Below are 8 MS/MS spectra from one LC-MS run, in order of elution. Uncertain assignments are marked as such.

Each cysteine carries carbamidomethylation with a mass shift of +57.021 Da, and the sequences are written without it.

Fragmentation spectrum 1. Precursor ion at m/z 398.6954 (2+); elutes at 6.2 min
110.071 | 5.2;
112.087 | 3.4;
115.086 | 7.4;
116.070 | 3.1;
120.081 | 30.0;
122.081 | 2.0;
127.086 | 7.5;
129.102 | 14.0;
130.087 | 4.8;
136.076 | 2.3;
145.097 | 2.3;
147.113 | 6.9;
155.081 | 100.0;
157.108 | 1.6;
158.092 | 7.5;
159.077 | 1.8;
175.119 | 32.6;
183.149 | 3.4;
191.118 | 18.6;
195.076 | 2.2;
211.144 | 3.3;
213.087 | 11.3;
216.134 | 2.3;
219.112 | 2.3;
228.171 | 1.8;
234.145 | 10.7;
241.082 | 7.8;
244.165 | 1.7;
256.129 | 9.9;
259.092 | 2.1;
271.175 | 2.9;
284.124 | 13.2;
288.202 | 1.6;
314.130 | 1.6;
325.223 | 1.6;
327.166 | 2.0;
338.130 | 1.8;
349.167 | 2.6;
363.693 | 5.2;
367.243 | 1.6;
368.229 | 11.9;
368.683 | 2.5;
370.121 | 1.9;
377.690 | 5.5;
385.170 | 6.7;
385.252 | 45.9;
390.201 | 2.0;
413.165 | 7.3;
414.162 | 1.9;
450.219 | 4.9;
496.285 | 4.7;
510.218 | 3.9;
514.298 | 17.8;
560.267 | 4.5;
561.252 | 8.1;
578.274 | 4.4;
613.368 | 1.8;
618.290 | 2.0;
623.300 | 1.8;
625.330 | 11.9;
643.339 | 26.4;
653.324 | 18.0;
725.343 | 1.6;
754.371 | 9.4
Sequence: AFQTDSK [95%]
Precursor neutral mass: 795.376 Da
Stretches of unproven order: none
Fragment annotation:
m/z 120.081: imm(F)
m/z 129.102: y1-H2O
m/z 130.087: y1-NH3
m/z 147.113: y1
m/z 191.118: a2
m/z 216.134: y2-H2O
m/z 219.112: b2
m/z 234.145: y2
m/z 349.167: y3
m/z 450.219: y4
m/z 560.267: y5-H2O
m/z 561.252: y5-NH3
m/z 578.274: y5
m/z 725.343: y6

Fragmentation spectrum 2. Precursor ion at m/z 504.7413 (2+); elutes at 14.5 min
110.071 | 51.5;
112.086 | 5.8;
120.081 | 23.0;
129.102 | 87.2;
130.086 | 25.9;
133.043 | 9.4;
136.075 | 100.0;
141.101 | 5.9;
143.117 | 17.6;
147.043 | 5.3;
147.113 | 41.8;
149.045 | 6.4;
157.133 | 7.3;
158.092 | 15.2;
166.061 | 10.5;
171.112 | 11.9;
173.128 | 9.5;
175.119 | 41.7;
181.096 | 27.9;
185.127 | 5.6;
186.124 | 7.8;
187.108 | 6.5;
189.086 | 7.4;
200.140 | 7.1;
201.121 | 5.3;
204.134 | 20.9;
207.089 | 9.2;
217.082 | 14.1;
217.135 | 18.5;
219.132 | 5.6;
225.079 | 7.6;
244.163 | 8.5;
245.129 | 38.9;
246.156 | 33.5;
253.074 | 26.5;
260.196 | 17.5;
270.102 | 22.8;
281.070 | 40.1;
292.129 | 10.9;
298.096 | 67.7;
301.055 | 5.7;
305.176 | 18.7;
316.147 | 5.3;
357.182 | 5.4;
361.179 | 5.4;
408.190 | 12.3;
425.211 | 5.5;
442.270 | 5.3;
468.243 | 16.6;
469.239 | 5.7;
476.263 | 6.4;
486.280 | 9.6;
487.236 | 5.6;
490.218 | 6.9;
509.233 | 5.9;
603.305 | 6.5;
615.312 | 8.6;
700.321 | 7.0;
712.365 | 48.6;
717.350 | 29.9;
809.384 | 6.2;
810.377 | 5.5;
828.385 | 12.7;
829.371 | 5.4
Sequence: FSGNLEADR [75%]; alternatively other [25%]
Precursor neutral mass: 1007.468 Da
Fragment annotation:
m/z 112.086: imm(R-NH3)
m/z 120.081: imm(F)
m/z 158.092: y1-NH3
m/z 175.119: y1
m/z 292.129: b3
m/z 361.179: y3
m/z 490.218: y4
m/z 603.305: y5
m/z 700.321: y6-NH3
m/z 717.350: y6

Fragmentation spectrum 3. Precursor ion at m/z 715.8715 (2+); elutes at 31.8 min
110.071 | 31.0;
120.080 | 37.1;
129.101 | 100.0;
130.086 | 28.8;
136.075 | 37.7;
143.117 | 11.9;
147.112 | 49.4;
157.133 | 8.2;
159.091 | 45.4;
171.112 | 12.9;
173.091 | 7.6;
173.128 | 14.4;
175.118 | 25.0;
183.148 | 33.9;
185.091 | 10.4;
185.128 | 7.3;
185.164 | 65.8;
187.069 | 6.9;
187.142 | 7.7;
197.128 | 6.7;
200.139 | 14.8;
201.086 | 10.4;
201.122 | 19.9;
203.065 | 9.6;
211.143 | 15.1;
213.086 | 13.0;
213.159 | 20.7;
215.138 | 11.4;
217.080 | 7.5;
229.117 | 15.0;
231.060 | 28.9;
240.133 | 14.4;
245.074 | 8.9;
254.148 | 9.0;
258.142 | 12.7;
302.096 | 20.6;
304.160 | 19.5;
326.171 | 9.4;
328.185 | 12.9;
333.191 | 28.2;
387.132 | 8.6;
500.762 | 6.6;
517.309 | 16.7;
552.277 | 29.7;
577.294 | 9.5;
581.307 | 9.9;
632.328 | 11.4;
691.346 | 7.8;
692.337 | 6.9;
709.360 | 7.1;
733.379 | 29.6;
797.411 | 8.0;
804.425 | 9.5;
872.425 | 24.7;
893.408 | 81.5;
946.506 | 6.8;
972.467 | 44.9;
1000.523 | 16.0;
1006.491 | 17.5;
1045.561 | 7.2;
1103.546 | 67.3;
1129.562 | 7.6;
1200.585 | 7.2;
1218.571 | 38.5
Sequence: no peptide assigned
Precursor neutral mass: 1429.728 Da
Part of the spectrum fits: DDAEKYQTFWK (2+, m/z 715.83): y1 147.112, b2 231.060, b3 302.096, y2 333.191, y4 581.307, y6 872.425, y7 1000.523, y8 1129.562

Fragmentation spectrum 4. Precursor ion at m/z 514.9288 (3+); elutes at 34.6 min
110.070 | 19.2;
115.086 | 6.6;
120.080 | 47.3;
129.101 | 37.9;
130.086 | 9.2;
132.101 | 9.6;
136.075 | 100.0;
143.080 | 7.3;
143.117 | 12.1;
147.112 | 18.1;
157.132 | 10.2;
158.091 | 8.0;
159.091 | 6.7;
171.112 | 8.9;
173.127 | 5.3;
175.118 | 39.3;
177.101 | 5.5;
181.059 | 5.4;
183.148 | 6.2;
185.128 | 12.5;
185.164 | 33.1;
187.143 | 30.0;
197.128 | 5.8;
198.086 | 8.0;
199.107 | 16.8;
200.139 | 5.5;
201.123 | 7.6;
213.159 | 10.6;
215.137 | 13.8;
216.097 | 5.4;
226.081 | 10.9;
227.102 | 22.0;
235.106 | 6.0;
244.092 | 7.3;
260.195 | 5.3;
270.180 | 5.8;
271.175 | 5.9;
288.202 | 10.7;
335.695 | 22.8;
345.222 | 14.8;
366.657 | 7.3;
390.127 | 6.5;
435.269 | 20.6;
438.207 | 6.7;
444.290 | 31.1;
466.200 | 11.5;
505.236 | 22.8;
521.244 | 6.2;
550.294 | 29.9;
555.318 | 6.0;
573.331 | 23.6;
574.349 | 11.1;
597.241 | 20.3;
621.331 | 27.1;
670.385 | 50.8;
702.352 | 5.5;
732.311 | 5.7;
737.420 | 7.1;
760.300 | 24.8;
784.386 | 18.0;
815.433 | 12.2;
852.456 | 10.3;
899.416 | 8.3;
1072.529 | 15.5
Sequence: VDNHMYIPEVGIR [99%]
Precursor neutral mass: 1541.765 Da
Stretches of unproven order: V1-H4
Fragment annotation:
m/z 110.070: imm(H)
m/z 136.075: imm(Y)
m/z 158.091: y1-NH3
m/z 175.118: y1
m/z 270.180: internal VGI
m/z 271.175: y2-NH3
m/z 288.202: y2
m/z 335.695: y6++
m/z 345.222: y3
m/z 438.207: a4
m/z 444.290: y4
m/z 466.200: b4
m/z 555.318: y5-H2O
m/z 573.331: y5
m/z 597.241: b5
m/z 670.385: y6
m/z 732.311: a6
m/z 760.300: b6

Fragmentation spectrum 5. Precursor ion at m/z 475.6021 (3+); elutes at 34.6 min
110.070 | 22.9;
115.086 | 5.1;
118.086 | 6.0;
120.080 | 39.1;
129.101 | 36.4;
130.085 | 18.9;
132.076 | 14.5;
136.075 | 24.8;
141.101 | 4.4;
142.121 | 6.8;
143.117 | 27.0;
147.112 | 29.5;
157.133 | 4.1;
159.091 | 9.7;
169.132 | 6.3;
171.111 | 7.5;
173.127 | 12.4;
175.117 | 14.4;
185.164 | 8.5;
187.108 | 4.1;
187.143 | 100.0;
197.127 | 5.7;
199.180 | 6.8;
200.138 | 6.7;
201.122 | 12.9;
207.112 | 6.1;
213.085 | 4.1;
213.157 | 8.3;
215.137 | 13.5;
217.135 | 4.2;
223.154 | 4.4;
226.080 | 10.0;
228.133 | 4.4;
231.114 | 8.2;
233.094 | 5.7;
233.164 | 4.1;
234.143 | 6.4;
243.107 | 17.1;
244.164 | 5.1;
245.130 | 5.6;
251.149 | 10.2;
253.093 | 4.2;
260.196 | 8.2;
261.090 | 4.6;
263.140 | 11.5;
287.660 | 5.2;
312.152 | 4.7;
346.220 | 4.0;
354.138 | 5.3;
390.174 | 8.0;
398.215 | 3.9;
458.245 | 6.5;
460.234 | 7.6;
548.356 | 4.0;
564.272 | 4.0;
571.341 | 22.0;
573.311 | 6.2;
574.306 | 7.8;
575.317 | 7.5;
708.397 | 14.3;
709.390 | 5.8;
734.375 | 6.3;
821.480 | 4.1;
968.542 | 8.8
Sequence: TINQFIHPDVLK [98%]
Precursor neutral mass: 1423.784 Da
Stretches of unproven order: T1-I2, N3-Q4, P8-V10
Fragment annotation:
m/z 110.070: imm(H)
m/z 120.080: imm(F)
m/z 129.101: y1-H2O
m/z 130.085: y1-NH3
m/z 147.112: y1
m/z 185.164: internal VL-CO
m/z 187.143: a2
m/z 197.127: b2-H2O
m/z 200.138: internal IN-CO
m/z 213.085: internal PD
m/z 213.157: internal VL
m/z 215.137: b2
m/z 223.154: internal IH-CO
m/z 228.133: internal IN
m/z 243.107: internal NQ
m/z 251.149: internal IH
m/z 260.196: y2
m/z 312.152: b3-NH3
m/z 390.174: internal NQF
m/z 398.215: internal FIH
m/z 571.341: y5
m/z 708.397: y6
m/z 821.480: y7
m/z 968.542: y8

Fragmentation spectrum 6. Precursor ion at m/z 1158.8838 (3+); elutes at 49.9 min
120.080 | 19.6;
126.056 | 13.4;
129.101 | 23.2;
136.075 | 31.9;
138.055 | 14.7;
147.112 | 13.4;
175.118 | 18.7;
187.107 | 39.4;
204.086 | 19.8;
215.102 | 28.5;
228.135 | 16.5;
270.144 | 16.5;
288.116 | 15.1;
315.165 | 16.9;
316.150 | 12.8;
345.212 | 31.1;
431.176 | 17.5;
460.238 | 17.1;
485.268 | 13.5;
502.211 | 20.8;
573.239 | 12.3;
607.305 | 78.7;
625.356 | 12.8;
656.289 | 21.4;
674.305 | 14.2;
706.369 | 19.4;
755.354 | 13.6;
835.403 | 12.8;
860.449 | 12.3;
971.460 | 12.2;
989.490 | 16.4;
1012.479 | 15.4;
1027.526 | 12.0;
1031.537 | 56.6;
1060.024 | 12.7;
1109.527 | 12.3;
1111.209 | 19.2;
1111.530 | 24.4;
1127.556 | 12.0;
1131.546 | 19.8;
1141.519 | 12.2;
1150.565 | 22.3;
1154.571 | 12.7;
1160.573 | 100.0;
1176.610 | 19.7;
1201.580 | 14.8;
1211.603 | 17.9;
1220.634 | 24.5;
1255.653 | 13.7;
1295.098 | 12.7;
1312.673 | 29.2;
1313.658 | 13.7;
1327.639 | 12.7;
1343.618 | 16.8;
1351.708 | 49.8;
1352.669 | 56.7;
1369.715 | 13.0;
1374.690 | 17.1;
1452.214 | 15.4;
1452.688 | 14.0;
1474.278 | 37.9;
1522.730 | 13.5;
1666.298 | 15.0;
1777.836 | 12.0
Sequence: DVTDAATVLNTICGKDEHDSTSLPVEVPDFTK [90%]
Precursor neutral mass: 3473.630 Da
Stretches of unproven order: D1-V2, V8-L9, N10-L23, P24-V25, P28-T31
Fragment annotation:
m/z 120.080: imm(F)
m/z 129.101: y1-H2O
m/z 147.112: y1
m/z 187.107: a2
m/z 215.102: b2
m/z 288.116: internal TDA
m/z 316.150: b3
m/z 431.176: b4
m/z 502.211: b5
m/z 573.239: b6
m/z 607.305: y5
m/z 656.289: b7-H2O
m/z 674.305: b7
m/z 706.369: y6
m/z 755.354: b8-H2O
m/z 835.403: y7
m/z 1031.537: y9
m/z 1295.098: y23++
m/z 1522.730: y28++

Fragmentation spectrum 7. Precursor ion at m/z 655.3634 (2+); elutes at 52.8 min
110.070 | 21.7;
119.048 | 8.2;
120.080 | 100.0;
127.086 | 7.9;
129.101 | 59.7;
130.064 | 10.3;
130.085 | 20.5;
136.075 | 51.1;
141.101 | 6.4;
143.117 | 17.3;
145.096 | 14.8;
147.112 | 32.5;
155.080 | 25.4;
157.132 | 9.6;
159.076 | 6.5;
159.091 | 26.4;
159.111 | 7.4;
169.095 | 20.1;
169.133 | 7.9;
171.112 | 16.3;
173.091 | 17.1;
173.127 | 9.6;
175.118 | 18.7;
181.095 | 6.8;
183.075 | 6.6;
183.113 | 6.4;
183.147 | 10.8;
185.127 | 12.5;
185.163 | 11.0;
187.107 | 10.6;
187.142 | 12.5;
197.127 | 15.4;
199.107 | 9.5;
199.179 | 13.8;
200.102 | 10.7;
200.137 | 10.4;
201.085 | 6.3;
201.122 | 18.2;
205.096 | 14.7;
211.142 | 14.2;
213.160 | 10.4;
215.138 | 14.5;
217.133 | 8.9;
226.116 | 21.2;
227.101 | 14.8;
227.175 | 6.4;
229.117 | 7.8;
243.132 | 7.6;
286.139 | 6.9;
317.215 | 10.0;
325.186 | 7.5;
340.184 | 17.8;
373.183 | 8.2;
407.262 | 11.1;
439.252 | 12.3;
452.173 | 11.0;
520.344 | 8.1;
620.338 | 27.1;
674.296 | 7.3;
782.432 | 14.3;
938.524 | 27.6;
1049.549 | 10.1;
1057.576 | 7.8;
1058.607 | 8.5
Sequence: ATAQGVFDIFLK [95%]
Precursor neutral mass: 1308.712 Da
Stretches of unproven order: A1-T2, A3-Q4, G5-V6, F7-D8, F10-L11
Fragment annotation:
m/z 120.080: imm(F)
m/z 129.101: y1-H2O
m/z 130.085: y1-NH3
m/z 145.096: a2
m/z 147.112: y1
m/z 155.080: b2-H2O
m/z 173.091: b2
m/z 226.116: b3-H2O
m/z 407.262: y3
m/z 520.344: y4
m/z 782.432: y6
m/z 938.524: y8
m/z 1049.549: y9-NH3

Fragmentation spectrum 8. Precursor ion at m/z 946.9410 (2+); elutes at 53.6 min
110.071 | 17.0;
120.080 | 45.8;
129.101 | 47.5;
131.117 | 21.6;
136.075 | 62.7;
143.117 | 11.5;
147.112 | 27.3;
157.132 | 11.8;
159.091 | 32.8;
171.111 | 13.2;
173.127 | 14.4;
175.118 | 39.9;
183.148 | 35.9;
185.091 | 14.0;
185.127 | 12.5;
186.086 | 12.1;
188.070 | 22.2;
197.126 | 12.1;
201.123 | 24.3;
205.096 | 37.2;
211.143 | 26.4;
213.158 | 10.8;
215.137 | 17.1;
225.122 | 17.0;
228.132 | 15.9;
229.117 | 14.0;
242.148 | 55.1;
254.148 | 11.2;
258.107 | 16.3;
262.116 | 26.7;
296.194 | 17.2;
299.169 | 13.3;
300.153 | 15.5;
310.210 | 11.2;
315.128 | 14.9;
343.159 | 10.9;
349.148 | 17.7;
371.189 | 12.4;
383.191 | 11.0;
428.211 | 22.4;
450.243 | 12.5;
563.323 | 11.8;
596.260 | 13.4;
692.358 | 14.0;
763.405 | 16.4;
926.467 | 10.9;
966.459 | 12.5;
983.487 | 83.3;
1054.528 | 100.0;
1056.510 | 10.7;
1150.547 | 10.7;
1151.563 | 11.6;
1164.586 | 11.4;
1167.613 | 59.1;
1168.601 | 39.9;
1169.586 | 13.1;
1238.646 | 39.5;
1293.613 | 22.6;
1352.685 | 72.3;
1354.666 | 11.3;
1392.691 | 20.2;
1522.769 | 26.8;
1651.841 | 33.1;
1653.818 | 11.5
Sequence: no peptide assigned
Precursor neutral mass: 1891.867 Da
Part of the spectrum fits: IQEGINALAGYAEIFQR (2+, m/z 947.00): y1 175.118, b2 242.148, b4 428.211, y3 450.243, y6 763.405, y7 926.467, y9 1054.528, y10 1167.613, y11 1238.646, y15 1651.841

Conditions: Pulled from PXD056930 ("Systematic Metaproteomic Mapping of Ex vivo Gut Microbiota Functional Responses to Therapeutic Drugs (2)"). Cleavage enzyme: trypsin. The spectra come from Orbitrap Exploris 480, and fragmentation was by HCD.